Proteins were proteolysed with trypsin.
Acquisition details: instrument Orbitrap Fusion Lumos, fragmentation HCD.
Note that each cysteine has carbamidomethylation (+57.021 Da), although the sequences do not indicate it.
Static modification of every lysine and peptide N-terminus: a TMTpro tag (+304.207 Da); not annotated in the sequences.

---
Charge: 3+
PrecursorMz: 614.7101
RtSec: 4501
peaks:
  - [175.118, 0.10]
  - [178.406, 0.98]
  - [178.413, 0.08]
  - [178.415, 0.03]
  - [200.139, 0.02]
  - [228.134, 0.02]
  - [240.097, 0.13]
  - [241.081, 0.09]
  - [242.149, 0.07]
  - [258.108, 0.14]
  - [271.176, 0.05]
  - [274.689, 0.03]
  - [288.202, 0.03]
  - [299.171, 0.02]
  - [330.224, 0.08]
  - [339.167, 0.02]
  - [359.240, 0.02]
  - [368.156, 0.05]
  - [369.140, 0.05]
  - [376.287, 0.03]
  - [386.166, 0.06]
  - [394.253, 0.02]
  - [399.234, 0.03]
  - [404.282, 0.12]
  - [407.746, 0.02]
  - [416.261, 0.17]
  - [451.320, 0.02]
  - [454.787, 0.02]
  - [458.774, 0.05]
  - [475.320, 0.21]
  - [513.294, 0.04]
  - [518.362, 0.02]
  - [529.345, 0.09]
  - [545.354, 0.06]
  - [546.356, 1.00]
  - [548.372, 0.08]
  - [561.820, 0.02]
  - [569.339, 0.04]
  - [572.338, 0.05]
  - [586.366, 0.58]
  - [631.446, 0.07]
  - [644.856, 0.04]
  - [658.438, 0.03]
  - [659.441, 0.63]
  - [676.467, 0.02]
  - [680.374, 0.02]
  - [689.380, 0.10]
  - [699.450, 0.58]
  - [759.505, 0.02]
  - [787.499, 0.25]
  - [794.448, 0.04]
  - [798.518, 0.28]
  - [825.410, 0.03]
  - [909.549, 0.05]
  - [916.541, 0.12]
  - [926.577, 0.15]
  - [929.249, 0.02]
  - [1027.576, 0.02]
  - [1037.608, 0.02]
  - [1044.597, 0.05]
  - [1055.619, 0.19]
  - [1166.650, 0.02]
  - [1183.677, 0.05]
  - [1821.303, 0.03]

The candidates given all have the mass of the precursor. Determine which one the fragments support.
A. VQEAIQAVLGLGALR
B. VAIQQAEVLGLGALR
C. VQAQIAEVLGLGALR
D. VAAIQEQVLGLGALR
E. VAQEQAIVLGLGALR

Final answer: D, VAAIQEQVLGLGALR. Matched fragment ions of the b and y series: 10 for A, 11 for B, 10 for C, 18 for D and 11 for E.

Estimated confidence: confident
Matched peaks: {"y1": 175.118, "int(QV-CO)": 200.139, "int(QV)": 228.134, "int(QE-H2O)": 240.097, "int(IQ)": 242.149, "int(QE)": 258.108, "y2-NH3": 271.176, "y2": 288.202, "int(GLGA)": 299.171, "y3": 359.240, "int(QEQ-H2O)": 368.156, "a1": 376.287, "int(QEQ)": 386.166, "y4-NH3": 399.234, "b1": 404.282, "y4": 416.261, "b2": 475.320, "a3": 518.362, "y5": 529.345, "b3": 546.356, "y6-NH3": 569.339, "y6": 586.366, "a4": 631.446, "b4": 659.441, "y7": 699.450, "a5": 759.505, "b5": 787.499, "y8": 798.518, "y9-NH3": 909.549, "b6": 916.541, "y9": 926.577, "b7-NH3": 1027.576, "y10-H2O": 1037.608, "b7": 1044.597, "y10": 1055.619, "y11-NH3": 1166.650, "y11": 1183.677}